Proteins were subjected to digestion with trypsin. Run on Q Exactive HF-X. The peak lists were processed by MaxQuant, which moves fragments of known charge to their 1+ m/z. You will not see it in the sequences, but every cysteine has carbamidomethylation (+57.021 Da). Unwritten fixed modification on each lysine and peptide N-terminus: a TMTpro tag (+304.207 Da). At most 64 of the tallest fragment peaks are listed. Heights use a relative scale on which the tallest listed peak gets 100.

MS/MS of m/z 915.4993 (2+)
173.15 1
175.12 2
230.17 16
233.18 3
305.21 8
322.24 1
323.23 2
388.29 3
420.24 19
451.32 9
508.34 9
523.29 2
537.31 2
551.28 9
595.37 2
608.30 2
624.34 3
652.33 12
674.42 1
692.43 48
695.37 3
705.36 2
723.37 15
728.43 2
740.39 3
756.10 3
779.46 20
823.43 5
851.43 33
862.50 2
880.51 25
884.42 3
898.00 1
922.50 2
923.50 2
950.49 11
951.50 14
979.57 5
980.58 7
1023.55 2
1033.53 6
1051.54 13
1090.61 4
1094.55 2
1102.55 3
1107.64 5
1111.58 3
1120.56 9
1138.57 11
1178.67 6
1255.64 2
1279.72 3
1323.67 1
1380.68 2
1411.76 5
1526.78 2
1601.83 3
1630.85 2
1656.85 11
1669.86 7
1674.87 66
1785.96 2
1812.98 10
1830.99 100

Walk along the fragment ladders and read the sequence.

Precursor (2+) at m/z 915.4993: neutral mass 1828.984 Da.

The y series goes from the C-terminus, and its starting value is water plus a proton (19.018):
y1 451.32: +432.30 = K(+304.21)
y2 508.34: +57.02 = G
y3 595.37: +87.03 = S
y4 692.43: +97.06 = P
y5 779.46: +87.03 = S
y6 880.51: +101.05 = T
y7 979.57: +99.06 = V
y8 1107.64: +128.07 = Q
y9 1178.67: +71.03 = A
y10 1279.72: +101.05 = T
Subtracting the last y ion from MH+: 550.27 = a gap that may be D + M, after taking off the terminal +304.21 (this step gives no order)

b ladder as read from the N-terminus, with a proton (1.007) as the base:
b1 420.24: +419.23 = D with the terminal +304.21
b2 551.28: +131.04 = M
b3 652.33: +101.05 = T
b4 723.37: +71.04 = A
b5 851.43: +128.06 = Q
b6 950.49: +99.06 = V
b7 1051.54: +101.05 = T
b8 1138.57: +87.03 = S

The peptide in the match is DMTAQVTSPSGK, at 1828.985 Da by calculation.

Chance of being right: 99%
Fragment ions: 451.32 y1, 508.34 y2, 595.37 y3, 692.43 y4, 779.46 y5, 880.51 y6, 979.57 y7, 1107.64 y8, 1178.67 y9, 1279.72 y10, 420.24 b1, 551.28 b2, 652.33 b3, 723.37 b4, 851.43 b5, 950.49 b6, 1051.54 b7, 1138.57 b8, 674.42 y4-H2O, 862.50 y6-H2O, 1090.61 y8-NH3, 705.36 b4-H2O, 1033.53 b7-H2O, 1120.56 b8-H2O, 523.29 a2, 624.34 a3, 695.37 a4, 823.43 a5, 922.50 a6, 1023.55 a7, 305.21 intact tag, 923.50 a6 isotope